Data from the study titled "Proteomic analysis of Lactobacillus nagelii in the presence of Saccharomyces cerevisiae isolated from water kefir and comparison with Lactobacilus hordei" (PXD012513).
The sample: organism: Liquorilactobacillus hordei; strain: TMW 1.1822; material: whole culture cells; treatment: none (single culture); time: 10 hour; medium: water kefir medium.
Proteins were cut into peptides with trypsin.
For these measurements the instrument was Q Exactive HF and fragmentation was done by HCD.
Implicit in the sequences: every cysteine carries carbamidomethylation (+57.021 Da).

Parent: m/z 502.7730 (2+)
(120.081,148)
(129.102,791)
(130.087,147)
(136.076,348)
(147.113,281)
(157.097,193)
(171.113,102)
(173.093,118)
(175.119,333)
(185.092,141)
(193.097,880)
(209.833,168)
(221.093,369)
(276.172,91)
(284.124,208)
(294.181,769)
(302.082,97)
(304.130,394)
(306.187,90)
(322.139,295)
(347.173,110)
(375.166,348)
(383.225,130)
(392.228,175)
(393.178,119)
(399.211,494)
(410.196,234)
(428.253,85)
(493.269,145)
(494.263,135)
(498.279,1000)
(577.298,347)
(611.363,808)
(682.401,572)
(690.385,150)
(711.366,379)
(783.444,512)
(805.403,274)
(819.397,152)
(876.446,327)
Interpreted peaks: 147.11 = y1 +K | 294.18 = y2 +F | 577.30 = y5 +PAD | 690.39 = y6 +L | 805.40 = y7 +D | 876.45 = y8 +A | 428.25 = b4 | 711.37 = b7 +PAD | 129.10 = y1-H2O | 130.09 = y1-NH3 | 276.17 = y2-H2O | 494.26 = precursor-NH3(2+) | 284.12 = int PAD | 120.08 = immonium F
Best candidate: KADLPADFK
ID confidence: secure, 99%
Alternatives: -
Elemental formula: C46H73N11O14
Monoisotopic mass: 1003.5338 Da
Share of listed intensity explained: 33%
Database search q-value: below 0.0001
Protein: Glycine--tRNA ligase beta subunit (glyS, A0A3S6QPF7)
Position in protein: 597-605
Protein's organism: Liquorilactobacillus hordei